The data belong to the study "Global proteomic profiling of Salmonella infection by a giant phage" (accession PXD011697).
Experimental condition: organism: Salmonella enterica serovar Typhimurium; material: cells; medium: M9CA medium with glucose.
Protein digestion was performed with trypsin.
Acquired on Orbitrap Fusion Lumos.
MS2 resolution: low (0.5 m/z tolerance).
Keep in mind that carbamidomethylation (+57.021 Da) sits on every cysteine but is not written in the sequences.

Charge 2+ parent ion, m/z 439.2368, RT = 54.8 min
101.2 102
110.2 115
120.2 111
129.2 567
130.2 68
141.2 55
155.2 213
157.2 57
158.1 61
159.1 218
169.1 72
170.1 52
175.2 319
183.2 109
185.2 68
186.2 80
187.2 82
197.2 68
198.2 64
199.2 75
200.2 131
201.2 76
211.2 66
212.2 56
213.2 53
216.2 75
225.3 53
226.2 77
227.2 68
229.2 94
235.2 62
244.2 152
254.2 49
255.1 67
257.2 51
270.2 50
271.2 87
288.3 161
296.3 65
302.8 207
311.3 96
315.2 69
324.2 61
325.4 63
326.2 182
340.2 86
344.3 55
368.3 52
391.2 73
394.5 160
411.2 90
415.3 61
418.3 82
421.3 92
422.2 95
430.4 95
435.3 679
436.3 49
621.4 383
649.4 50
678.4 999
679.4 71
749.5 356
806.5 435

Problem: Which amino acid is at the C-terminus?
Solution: The residue is arginine (R).

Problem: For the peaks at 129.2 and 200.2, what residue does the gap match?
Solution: A residue mass of 71.0, that of alanine (A), matches the observed gap of 71.0.

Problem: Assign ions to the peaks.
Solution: 175.2 y1 | 288.3 y2 | 435.3 y3 | 621.4 y4 | 311.3 y4++ | 678.4 y5 | 749.5 y6 | 806.5 y7 | 129.2 b2 | 200.2 b3 | 257.2 b4 | 157.2 y1-H2O | 158.1 y1-NH3 | 270.2 y2-H2O | 271.2 y2-NH3 | 418.3 y3-NH3 | 101.2 a2 | 415.3 a5 | 430.4 prec-H2O++ | 120.2 immonium F | 159.1 immonium W | 436.3 y3 iso1 | 679.4 y5 iso1

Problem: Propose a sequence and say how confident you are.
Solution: AGAGWFLR
Estimated confidence: 0.99

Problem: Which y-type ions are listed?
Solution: y1, y2, y3, y4, y5, y6 and y7.